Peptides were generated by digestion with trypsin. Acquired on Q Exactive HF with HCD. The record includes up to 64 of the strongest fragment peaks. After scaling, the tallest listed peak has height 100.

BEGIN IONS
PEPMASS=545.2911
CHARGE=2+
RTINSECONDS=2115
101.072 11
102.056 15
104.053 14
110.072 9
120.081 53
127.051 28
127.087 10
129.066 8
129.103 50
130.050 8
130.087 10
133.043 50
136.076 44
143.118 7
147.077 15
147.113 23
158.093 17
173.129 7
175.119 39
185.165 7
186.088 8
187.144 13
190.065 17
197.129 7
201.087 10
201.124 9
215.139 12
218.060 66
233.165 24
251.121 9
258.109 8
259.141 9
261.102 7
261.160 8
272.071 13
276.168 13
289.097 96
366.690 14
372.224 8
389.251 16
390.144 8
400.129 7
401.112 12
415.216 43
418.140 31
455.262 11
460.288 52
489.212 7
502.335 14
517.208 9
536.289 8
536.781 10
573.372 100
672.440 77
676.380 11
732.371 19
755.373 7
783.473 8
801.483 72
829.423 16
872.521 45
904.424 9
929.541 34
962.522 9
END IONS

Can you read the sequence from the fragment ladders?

At charge 2+, a precursor m/z of 545.2911 gives a neutral mass of 1088.568 Da.

The y series is read from the C-terminus and starts from water plus a proton (19.018):
y1 175.119: +156.101 = R
y2 276.168: +101.049 = T
y3 389.251: +113.083 = L/I
y4 460.288: +71.037 = A
y5 573.372: +113.084 = L/I
y6 672.440: +99.068 = V
y7 801.483: +129.043 = E
y8 872.521: +71.038 = A
y9 929.541: +57.020 = G
Step from the final y ion to the whole peptide (MH+): 160.03 = C(+57.02)

In the b series, reading runs from the N-terminus and begins at a proton (1.007):
b2 218.060: +217.053 = a gap that may be C(+57.02) + G (this step gives no order)
b3 289.097: +71.037 = A
b4 418.140: +129.043 = E
b5 517.208: +99.068 = V

matched_peptide = C[+57.0215]GAEVIALTR; calculated_mass = 1088.565 Da. Caveat: nothing in these steps tells L from I.

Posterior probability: 99%
Explained peaks: 101.072 [int GA-CO] | 102.056 [imm E] | 129.066 [int GA] | 133.043 [a1] | 158.093 [y1-NH3] | 175.119 [y1] | 187.144 [int LT-CO] | 190.065 [a2] | 197.129 [int LT-H2O] | 201.087 [int AE] | 215.139 [int LT] | 218.060 [b2] | 258.109 [int GAE] | 259.141 [y2-NH3] | 261.102 [a3] | 276.168 [y2] | 289.097 [b3] | 372.224 [y3-NH3] | 389.251 [y3] | 390.144 [a4] | 400.129 [b4-H2O] | 418.140 [b4] | 460.288 [y4] | 489.212 [a5] | 517.208 [b5] | 536.289 [parent-H2O++] | 536.781 [parent-NH3++] | 573.372 [y5] | 672.440 [y6] | 783.473 [y7-H2O] | 801.483 [y7] | 872.521 [y8] | 929.541 [y9]